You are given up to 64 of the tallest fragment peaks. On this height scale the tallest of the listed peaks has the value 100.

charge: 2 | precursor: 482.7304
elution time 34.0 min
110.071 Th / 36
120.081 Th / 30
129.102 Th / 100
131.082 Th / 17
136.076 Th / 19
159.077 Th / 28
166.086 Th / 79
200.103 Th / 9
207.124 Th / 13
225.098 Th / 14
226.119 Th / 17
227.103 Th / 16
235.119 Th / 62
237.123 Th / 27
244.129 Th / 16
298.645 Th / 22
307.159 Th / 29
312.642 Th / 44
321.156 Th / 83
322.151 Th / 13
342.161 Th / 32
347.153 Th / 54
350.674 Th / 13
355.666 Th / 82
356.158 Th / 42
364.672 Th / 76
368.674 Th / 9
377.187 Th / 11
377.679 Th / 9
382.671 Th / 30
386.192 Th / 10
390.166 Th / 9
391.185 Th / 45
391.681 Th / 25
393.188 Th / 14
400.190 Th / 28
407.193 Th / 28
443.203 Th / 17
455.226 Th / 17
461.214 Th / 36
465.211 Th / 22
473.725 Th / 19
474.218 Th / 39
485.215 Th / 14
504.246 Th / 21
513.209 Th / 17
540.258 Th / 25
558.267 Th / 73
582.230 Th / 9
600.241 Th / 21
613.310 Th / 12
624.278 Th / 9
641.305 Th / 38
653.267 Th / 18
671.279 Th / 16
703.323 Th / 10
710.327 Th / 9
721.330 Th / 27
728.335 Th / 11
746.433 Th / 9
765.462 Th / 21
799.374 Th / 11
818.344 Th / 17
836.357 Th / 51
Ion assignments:
- y1, 166.086
- y2, 237.123
- y4, 461.214
- y5, 558.267
- y6, 721.330
- y7, 836.357
- b2, 244.129
- b3, 407.193
- b4, 504.246
- b5, 641.305
- b5^2+, 321.156
- b6, 728.335
- b6^2+, 364.672
- b7, 799.374
- b7^2+, 400.190
- y4-H2O, 443.203
- y5-H2O, 540.258
- y6-H2O, 703.323
- y7-H2O, 818.344
- b2-H2O, 226.119
- b2-NH3, 227.103
- b3-NH3, 390.166
- b5-NH3, 624.278
- b5-NH3^2+, 312.642
- b6-H2O, 710.327
- b6-H2O^2+, 355.666
- b6-NH3^2+, 356.158
- b7-H2O^2+, 391.185
- b7-NH3^2+, 391.681
- a5, 613.310
- parent-H2O^2+, 473.725
- parent-NH3^2+, 474.218
- internal SA-CO, 131.082
- internal SA, 159.077
- internal PH-CO, 207.124
- internal HS, 225.098
- internal PH, 235.119
- internal PHS, 322.151
- internal PHSA, 393.188
- internal YPHS, 485.215
- internal DYPH, 513.209
- H immonium, 110.071
- F immonium, 120.081
- Y immonium, 136.076
Matches:
  KDYPHSAF (99%)
PTMs: none
Formula: C45H61N11O13
Precursor mass error: +1.3 ppm
Bond coverage: 7 of 7
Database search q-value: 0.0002
Species: Homo sapiens
Neutral mass: 963.446 Da

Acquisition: The analysed material came from Homo sapiens. Experimental condition: extract: HLA-I bound peptides (immunoprecipitation). Sample preparation did not include digestion with a protease. Measured on Orbitrap Fusion Lumos (HCD).